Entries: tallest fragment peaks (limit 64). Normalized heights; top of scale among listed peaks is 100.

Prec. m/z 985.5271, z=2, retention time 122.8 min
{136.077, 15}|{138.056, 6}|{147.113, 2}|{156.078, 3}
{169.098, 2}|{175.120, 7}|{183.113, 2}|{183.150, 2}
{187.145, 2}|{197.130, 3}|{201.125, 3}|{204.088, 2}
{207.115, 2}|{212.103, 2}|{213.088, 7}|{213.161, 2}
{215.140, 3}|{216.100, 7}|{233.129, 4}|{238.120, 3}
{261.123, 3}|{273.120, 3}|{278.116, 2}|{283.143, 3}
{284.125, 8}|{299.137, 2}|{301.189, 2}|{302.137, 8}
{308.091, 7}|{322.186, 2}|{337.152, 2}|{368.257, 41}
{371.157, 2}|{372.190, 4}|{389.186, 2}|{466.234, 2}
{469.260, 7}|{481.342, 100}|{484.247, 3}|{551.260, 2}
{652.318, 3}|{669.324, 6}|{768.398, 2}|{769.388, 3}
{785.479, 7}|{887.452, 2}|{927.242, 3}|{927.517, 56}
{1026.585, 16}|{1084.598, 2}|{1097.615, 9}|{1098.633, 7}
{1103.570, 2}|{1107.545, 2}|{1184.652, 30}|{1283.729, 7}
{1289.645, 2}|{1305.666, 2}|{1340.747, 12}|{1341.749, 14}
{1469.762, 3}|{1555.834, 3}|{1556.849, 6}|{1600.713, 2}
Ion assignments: y7 at 927.52, y10 at 1184.65, y8 at 1026.59, y12 13C at 1341.75, y12 at 1340.75, y9 at 1097.62, b3-H2O at 284.13, b3 at 302.14, y1 at 175.12, y3 at 469.26, b2-H2O at 213.09, y11 at 1283.73, b7-H2O at 669.32, int. SQGV at 372.19, b8-NH3 at 769.39, y14 at 1555.83, int. SQG at 273.12, b5-H2O at 484.25, b8-H2O at 768.40, y2 at 322.19
Candidate sequences:
1. ETALSQGVSAVPTFIFFR (99%)
Modified residues: none
Elemental formula: C92H140N22O26
Bond coverage: 11 of 17
Measured neutral mass: 1969.040 Da

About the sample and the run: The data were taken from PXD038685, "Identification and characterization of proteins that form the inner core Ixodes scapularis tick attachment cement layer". The study's record names Ixodes scapularis and Oryctolagus cuniculus. Conditions of this sample: extract: urea protein extract, trypsin digest. The digestion used trypsin. Mass spectrometer: Q Exactive HF.